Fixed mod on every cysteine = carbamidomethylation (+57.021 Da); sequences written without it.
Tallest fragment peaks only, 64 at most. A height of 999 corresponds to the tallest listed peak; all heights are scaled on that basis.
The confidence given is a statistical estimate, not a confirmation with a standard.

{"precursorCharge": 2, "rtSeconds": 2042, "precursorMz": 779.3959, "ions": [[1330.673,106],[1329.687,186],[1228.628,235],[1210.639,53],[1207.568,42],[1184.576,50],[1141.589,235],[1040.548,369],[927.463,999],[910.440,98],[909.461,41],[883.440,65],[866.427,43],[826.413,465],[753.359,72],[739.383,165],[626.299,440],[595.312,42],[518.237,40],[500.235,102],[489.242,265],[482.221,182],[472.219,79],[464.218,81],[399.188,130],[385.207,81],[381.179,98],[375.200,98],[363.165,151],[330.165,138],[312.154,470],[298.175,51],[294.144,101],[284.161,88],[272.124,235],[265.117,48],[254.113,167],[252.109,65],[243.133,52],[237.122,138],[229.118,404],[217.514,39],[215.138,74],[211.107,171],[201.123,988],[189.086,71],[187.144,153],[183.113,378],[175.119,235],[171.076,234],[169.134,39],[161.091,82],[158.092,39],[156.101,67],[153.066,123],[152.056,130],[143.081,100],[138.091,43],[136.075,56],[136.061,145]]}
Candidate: EVTSTITSLHNAER
P(correct): 0.99
PTMs: none; Molecular formula: C64H108N20O25; Cleavages seen: 11 of 13; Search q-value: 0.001; From protein: Lipoprotein (PROFUN_05425, A0A2P6NQS3); Position in protein: 76-89; Protein's organism: Planoprotostelium fungivorum; Cleavage: one end was not made by the enzyme; Stretches of unproven order: E1-V2, A12-E13
Ion assignments:
y1+ +R: 175.119
y3+ +AE: 375.200
y4+ +N: 489.242
y5+ +H: 626.299
y6+ +L: 739.383
y7+ +S: 826.413
y8+ +T: 927.463
y9+ +I: 1040.548
y10+ +T: 1141.589
y11+ +S: 1228.628
y12+ +T: 1329.687
b2+ +EV: 229.118
b3+ +T: 330.165
y1-NH3+: 158.092
y4-NH3+: 472.219
y8-H2O+: 909.461
y8-NH3+: 910.440
b2-H2O+: 211.107
b3-H2O+: 312.154
b4-H2O+: 399.188
b5-H2O+: 500.235
a2+: 201.123
internal TS-CO: 161.091
internal TS-H2O: 171.076
internal TI-CO: 187.144
internal TS: 189.086
internal TI: 215.138
internal HN: 252.109

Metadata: Peptides were produced with trypsin as the protease. The spectra were recorded on Q Exactive HF.